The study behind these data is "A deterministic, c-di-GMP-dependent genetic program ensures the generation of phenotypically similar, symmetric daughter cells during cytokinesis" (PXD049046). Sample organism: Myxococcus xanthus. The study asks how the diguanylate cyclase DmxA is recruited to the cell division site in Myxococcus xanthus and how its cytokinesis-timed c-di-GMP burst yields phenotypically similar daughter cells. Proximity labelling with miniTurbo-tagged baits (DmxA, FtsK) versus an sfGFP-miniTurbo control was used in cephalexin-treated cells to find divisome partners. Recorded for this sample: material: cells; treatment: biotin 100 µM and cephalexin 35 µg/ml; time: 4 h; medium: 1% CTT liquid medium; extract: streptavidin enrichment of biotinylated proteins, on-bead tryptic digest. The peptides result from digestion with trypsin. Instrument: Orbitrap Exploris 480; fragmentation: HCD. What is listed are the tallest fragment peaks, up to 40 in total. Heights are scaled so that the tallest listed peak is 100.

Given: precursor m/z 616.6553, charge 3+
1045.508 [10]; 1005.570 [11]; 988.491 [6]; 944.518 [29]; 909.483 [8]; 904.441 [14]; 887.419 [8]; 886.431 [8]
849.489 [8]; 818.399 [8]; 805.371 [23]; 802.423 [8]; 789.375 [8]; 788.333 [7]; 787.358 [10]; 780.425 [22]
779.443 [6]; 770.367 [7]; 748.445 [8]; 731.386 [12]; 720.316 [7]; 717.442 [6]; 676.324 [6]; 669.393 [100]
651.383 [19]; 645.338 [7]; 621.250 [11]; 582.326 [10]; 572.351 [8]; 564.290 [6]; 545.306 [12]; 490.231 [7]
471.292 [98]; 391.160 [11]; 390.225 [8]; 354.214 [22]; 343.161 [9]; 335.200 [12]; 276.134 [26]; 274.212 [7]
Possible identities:
1. AITEFNEVFQPTPGAKV, 90%
Mods: none
Formula: C85H130N20O26
Theoretical neutral mass: 1846.9465 Da
Precursor error: -1.3 ppm
Matched intensity: 71%
Bond coverage: 5 of 16
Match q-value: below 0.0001
Protein: ATP synthase subunit alpha (atpA, Q07405)
Location: 499-515
Peaks accounted for: 471.29 -> y5, 669.39 -> y7, 335.20 -> y7^2, 944.52 -> y9, 676.32 -> b6, 805.37 -> b7, 904.44 -> b8, 651.38 -> y7-H2O, 779.44 -> y8-H2O, 780.43 -> y8-NH3, 390.23 -> y8-H2O^2, 787.36 -> b7-H2O, 886.43 -> b8-H2O, 887.42 -> b8-NH3, 276.13 -> int(FQ), 343.16 -> int(NEV), 354.21 -> int(PGAK), 391.16 -> int(EFN), 490.23 -> int(FNEV)